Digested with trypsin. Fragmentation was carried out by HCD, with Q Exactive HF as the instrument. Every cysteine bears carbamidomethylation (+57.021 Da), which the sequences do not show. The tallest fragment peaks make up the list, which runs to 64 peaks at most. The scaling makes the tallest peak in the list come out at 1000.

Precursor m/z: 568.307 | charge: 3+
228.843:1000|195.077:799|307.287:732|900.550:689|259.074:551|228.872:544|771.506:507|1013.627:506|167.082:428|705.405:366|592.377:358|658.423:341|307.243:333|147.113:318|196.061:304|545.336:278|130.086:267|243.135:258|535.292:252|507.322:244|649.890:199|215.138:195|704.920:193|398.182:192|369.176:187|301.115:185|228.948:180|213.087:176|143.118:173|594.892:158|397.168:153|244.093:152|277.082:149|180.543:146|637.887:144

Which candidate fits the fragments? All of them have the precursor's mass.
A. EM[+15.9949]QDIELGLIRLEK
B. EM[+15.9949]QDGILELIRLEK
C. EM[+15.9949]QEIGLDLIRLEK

B fits best. Ion matches (b and y): 7 for A, 10 for B and 6 for C.

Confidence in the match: 99%
Explained peaks: y1 147.113; y4 545.336; y5 658.423; y6 771.506; y7 900.550; y8 1013.627; y8^2+ 507.322; y10^2+ 592.377; y11^2+ 649.890; b2 277.082; y1-17 130.086; y12-18^2+ 704.920; y12-17^2+ 705.405; b2-64 213.087; b2-18 259.074; int. LE-28 215.138; int. LE 243.135; int. QD 244.093; int. QDG 301.115